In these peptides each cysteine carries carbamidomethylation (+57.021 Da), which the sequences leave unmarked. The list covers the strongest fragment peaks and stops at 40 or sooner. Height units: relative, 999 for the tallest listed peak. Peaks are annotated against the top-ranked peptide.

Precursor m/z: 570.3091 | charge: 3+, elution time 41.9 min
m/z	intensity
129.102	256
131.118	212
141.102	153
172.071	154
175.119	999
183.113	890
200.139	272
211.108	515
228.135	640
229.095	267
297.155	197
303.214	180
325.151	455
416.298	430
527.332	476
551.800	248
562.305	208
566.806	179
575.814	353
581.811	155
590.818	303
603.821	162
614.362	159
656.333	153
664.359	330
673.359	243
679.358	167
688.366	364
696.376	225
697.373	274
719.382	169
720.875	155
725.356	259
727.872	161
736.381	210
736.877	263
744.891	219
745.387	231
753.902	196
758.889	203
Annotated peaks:
175.119: y_1
200.139: a_2
211.108: b_2-NH3
228.135: b_2
229.095: int(NGG)
303.214: y_2
325.151: b_4-NH3
416.298: y_3
656.333: y_5
725.356: y_6-H2O
Peptide matches:
- LNGGVTPLTLSSELKR with an aluminium ion in place of three protons (+23.958 Da) (unlocalised) (40%)
- none of these (60%)

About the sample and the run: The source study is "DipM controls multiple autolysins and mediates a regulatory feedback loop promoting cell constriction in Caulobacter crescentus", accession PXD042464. Species: Caulobacter vibrioides. Experimental condition: strain: NA1000 derivative; material: cells; extract: anti-FLAG co-immunoprecipitation after formaldehyde crosslinking. Digestion of the proteins employed trypsin. Note that the data were acquired on Q Exactive Plus with HCD fragmentation.